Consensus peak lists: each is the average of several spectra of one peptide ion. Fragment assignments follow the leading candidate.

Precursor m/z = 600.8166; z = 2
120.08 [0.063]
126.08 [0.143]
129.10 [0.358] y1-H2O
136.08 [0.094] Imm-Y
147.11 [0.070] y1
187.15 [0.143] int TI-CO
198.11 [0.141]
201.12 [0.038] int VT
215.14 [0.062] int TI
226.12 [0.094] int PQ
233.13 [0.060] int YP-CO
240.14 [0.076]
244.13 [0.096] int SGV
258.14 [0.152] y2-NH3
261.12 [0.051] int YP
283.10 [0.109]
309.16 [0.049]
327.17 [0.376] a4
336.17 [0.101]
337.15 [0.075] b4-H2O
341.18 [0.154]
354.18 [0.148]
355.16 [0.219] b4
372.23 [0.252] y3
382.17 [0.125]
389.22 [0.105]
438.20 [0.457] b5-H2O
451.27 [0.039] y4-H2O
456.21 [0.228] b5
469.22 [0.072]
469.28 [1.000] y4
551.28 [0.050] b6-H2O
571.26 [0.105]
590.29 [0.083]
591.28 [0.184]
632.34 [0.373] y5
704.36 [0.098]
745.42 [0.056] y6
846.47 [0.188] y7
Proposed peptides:
1. Q(pyro)SGVTIYPPQK (confidence 99%)
Mods: cyclisation to pyroglutamate on Q1
Molecular formula: C55H85N13O17
Theoretical neutral mass: 1199.6186 Da
Species: Escherichia coli

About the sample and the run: Sample: Escherichia coli. The fragmentation method was HCD.